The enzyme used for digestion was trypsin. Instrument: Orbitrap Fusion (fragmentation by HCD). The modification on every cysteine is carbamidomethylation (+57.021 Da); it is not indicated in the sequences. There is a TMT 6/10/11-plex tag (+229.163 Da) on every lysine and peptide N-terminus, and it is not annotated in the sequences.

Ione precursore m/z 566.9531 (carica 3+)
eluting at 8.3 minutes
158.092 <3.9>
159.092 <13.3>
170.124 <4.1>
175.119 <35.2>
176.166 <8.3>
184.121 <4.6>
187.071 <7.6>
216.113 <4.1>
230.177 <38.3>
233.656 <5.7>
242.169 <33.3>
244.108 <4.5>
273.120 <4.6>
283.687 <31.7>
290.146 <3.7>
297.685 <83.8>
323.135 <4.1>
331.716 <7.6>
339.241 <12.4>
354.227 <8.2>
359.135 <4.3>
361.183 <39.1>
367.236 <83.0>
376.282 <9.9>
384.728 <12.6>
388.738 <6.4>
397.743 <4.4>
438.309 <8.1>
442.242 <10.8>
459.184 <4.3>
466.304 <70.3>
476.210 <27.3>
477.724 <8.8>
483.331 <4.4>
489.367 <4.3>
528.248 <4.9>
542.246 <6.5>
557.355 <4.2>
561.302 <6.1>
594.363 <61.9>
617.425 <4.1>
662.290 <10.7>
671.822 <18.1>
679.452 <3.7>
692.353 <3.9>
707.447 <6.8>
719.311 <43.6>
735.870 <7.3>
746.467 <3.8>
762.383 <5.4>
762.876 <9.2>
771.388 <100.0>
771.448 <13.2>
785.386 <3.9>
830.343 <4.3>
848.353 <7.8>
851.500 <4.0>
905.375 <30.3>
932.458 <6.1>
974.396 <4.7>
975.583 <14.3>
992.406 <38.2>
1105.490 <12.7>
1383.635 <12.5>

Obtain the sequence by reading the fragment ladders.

Precursor m/z 566.9531 at 3+ works out to 1697.837 Da neutral mass.

Take water plus a proton (19.018) as the start and read the y series from the C-terminus:
y1 175.119: +156.101 = R
y2 290.146: +115.027 = D
y3 361.183: +71.037 = A
y4 476.210: +115.027 = D
y5 662.290: +186.080 = W
y6 719.311: +57.021 = G
y7 848.353: +129.042 = E
y8 905.375: +57.022 = G
y9 992.406: +87.031 = S
y10 1105.490: +113.084 = L/I
Between the last y ion and the whole peptide (MH+): 593.35 = a gap (residues unknown)

b-ion series, N-terminus onward, starting at 1.007 (a proton):
b1 367.236: +366.229 = H with the terminal +229.16
b2 466.304: +99.068 = V
b3 594.363: +128.059 = Q
b4 707.447: +113.084 = L/I
b6 851.500: +144.053 = a mass that would fit G + S

The peptide that matches is HVQLSGEGWDADR, with a calculated mass of 1697.832 Da. The steps do not tell L from I, so the letters chosen there are not shown by the ladders.

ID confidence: confident, 99%
Interpreted peaks: 297.685 (b3++) | 367.236 (b1+) | 466.304 (b2+) | 594.363 (b3+) | 719.311 (y6+) | 361.183 (y3+) | 992.406 (y9+) | 175.119 (y1+) | 905.375 (y8+) | 476.210 (y4+) | 159.092 (immonium W) | 1105.490 (y10+) | 339.241 (a1+) | 662.290 (y5+) | 762.876 (b12++) | 354.227 (b4++) | 438.309 (a2+) | 848.353 (y7+) | 187.071 (internal GE) | 707.447 (b4+) | 388.738 (b5-H2O++) | 233.656 (b2++) | 974.396 (y9-H2O+) | 184.121 (b1++) | 273.120 (y2-NH3+) | 244.108 (internal GW) | 397.743 (b5++) | 459.184 (y4-NH3+) | 359.135 (internal GWD) | 830.343 (y7-H2O+) | 323.135 (y5-NH3++) | 216.113 (internal GW-CO) | 851.500 (b6+) | 158.092 (y1-NH3+) | 679.452 (a4+) | 290.146 (y2+)